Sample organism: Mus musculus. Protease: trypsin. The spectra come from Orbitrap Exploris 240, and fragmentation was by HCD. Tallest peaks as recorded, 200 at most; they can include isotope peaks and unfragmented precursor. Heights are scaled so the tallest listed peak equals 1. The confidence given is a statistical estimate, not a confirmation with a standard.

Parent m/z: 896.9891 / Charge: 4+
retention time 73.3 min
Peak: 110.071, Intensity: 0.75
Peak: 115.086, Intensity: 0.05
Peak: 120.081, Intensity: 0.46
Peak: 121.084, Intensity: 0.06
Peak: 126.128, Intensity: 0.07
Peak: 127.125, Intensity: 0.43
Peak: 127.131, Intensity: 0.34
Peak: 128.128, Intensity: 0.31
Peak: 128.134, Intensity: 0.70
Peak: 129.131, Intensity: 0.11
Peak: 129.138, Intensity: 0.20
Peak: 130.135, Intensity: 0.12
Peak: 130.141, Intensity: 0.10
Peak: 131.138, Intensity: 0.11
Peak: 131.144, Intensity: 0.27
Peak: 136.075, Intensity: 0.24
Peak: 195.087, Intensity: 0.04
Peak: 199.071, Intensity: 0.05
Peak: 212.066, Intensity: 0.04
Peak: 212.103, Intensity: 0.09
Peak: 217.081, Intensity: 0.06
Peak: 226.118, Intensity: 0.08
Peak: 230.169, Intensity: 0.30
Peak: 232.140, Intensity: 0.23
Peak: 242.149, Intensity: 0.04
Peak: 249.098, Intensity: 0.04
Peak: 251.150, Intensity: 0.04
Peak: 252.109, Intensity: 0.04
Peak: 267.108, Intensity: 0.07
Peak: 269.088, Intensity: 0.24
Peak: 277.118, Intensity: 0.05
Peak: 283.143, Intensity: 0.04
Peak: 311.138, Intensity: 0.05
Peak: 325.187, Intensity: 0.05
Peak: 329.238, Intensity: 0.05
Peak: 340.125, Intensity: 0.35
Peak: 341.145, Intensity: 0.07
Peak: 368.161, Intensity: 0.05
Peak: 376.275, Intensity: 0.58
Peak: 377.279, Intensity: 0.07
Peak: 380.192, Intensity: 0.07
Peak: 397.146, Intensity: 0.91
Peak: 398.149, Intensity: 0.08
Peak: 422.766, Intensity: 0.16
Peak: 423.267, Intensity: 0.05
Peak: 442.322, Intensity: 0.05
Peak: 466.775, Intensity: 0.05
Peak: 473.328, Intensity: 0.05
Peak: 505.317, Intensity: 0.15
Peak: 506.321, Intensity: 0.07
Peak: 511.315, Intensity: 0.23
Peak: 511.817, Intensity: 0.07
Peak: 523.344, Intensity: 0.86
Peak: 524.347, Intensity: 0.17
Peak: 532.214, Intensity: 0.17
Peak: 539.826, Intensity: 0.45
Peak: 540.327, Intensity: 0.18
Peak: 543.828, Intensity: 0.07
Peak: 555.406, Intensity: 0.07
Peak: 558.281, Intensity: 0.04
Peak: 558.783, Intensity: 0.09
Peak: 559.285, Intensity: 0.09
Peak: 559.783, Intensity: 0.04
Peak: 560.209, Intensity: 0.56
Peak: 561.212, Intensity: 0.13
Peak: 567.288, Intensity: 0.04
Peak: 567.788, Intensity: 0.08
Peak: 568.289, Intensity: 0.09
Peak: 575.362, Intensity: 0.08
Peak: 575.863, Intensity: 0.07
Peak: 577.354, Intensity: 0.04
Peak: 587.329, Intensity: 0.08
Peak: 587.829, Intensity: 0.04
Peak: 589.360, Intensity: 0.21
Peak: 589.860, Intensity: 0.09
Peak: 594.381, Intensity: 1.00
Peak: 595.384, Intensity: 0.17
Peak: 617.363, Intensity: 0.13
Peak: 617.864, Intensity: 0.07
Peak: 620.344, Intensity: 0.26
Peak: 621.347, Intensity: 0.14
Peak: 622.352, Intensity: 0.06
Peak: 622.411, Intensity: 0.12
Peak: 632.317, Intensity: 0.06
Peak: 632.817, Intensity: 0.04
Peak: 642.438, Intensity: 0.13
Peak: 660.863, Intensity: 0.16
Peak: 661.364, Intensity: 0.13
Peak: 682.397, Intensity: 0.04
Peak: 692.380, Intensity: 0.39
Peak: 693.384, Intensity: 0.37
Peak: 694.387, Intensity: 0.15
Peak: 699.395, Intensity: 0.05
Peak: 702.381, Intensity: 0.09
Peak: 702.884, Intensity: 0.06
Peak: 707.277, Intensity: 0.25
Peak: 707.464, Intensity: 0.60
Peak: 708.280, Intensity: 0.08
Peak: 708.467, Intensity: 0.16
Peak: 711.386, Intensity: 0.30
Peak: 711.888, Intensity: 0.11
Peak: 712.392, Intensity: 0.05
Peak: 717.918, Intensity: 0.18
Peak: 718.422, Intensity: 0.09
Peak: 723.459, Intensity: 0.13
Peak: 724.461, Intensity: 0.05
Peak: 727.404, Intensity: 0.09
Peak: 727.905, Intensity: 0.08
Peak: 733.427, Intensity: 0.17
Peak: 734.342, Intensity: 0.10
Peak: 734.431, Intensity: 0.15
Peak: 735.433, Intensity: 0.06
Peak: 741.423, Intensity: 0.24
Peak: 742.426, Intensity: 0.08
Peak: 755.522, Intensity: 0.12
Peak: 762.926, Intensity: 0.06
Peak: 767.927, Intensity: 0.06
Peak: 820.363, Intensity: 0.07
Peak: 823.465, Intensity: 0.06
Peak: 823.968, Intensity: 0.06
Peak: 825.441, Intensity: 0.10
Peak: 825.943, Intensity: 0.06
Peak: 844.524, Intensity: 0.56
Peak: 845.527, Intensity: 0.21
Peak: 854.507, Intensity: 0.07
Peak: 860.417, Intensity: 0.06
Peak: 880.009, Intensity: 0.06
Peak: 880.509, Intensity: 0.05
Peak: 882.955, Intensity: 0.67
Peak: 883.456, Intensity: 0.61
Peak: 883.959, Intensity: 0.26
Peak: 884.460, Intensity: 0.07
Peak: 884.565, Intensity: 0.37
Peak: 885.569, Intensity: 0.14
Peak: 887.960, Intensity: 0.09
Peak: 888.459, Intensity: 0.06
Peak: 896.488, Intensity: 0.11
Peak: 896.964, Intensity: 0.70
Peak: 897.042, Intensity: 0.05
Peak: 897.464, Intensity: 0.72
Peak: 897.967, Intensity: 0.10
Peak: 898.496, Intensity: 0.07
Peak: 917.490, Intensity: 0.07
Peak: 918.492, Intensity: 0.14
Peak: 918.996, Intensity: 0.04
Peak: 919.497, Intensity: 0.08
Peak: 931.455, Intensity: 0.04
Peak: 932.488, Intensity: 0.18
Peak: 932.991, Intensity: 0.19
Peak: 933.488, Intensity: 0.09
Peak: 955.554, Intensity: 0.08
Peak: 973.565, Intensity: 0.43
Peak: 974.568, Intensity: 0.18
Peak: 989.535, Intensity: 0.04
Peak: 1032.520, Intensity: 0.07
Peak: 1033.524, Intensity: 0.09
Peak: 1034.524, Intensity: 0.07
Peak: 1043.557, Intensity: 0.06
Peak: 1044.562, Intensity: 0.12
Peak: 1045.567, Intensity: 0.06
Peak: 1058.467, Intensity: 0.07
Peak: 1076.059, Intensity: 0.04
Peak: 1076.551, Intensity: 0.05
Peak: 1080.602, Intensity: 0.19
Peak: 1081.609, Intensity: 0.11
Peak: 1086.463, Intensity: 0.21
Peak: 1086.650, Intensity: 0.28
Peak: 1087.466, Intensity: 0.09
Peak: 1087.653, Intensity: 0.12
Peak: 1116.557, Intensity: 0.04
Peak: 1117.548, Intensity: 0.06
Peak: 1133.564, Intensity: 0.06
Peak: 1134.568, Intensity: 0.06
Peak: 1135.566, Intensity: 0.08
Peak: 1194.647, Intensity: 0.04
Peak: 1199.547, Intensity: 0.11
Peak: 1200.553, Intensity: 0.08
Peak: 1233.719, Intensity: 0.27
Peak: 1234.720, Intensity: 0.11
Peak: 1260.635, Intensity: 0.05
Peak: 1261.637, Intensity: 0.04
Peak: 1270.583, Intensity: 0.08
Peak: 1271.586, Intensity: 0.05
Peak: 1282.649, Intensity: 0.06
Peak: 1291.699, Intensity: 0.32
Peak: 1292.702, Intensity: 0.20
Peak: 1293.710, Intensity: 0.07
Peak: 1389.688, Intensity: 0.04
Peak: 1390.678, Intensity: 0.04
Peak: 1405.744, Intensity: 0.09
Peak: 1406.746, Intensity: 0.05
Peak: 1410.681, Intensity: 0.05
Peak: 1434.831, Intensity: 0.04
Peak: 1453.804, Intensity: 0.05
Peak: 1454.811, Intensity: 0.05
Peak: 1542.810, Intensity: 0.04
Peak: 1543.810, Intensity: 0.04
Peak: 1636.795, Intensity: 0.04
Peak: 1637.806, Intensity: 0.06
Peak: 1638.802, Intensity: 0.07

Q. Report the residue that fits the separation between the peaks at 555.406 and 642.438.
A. The difference is 87.032, which corresponds to serine (S), residue mass 87.032.

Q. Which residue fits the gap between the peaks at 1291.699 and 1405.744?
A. Taking the difference yields 114.045, in agreement with asparagine (N), residue mass 114.043.

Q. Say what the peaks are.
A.
y2	232.140
y7	741.423
y8	854.507
y10	1080.602
y11	1194.647
y12	1291.699
y13	1405.744
y14	1542.810
y19^2	1076.059
y23^2	1282.649
b1	329.238
b2	442.322
b3	555.406
b4	642.438
b5	755.522
b6	884.565
b7^2	511.315
b8^2	539.826
b9^2	589.360
b10^2	682.397
b11	1434.831
b11^2	717.918
b13^2	823.465
b14^2	880.009
b17^3	727.404
int(PNL)	325.187
int(NPE)	341.145
int(LEH)	380.192
imm. H	110.071
imm. F	120.081
tag ion	230.169
tag reporter	126.128
tag reporter	127.125
tag reporter	127.131
tag reporter	128.128
tag reporter	128.134
tag reporter	129.131
tag reporter	129.138
tag reporter	130.135
tag reporter	130.141
tag reporter	131.138
tag reporter	131.144
imm. F M+1	121.084
b7^2 M+1	511.817
b8^2 M+1	540.327
b9^2 M+1	589.860
b11^2 M+1	718.422
y7 M+1	742.426
b13^2 M+1	823.968
b14^2 M+1	880.509
b6 M+1	885.569
y10 M+1	1081.609
y12 M+1	1292.702
y12 M+2	1293.710
y13 M+1	1406.746
y14 M+1	1543.810

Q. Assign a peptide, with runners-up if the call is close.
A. (tmt)-VLLSLEHGVWAPNLHFHNPNPEIPALLDGR
Assignment confidence: 0.99